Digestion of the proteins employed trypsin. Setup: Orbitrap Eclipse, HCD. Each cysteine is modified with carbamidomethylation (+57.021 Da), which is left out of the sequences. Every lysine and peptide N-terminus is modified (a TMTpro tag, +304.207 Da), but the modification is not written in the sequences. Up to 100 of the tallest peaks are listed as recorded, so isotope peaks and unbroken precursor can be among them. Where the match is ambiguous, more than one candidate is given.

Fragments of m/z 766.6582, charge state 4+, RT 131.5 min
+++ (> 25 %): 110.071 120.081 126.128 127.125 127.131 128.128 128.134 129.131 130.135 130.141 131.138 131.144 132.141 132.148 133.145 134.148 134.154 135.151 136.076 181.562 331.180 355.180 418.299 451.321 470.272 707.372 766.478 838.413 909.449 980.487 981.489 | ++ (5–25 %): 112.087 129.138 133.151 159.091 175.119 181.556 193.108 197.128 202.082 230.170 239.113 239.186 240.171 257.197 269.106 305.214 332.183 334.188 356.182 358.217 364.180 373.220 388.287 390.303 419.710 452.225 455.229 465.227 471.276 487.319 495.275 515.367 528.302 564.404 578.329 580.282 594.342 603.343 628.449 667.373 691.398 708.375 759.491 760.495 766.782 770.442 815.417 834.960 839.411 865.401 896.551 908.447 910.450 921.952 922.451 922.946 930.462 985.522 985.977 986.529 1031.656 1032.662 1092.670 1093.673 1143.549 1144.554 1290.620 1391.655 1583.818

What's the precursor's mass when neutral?
3062.604 Da, obtained as 4 × (m/z − 1.00728).

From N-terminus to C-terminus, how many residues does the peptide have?
Number of residues: 23.

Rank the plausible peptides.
{"ICEMAAYFTHSNLQPVHM[Oxidation]ILVLR": "98%"}

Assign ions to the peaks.
175.119 y1 +R | 418.299 b1 +I | 578.329 b2 +C | 707.372 b3 +E | 838.413 b4 +M | 909.449 b5 +A | 980.487 b6 +A | 1143.549 b7 +Y | 1290.620 b8 +F | 1391.655 b9 +T | 865.401 b12++ +HSN | 921.952 b13++ +L | 985.977 b14++ +Q | 390.303 a1 | 334.188 int(PVH) | 452.225 int(HSNL) | 110.071 Imm-H | 112.087 Imm-R-NH3 | 120.081 Imm-F | 136.076 Imm-Y | 305.214 whole tag | 126.128 reporter ion | 127.125 reporter ion | 127.131 reporter ion | 128.128 reporter ion | 128.134 reporter ion | 129.131 reporter ion | 129.138 reporter ion | 130.135 reporter ion | 130.141 reporter ion | 131.138 reporter ion | 131.144 reporter ion | 132.141 reporter ion | 132.148 reporter ion | 133.145 reporter ion | 133.151 reporter ion | 134.148 reporter ion | 134.154 reporter ion | 135.151 reporter ion | 708.375 b3 13C | 839.411 b4 13C | 910.450 b5 13C | 922.451 b13++ 13C | 922.946 b13++ 13C2 | 981.489 b6 13C | 1144.554 b7 13C

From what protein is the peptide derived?
Coatomer subunit alpha (COPA, P53621), residues 1084 to 1106.

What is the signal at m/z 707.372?
Assignment for m/z 707.372: b3, i.e. the first 3 residues (ICE), charge 1+.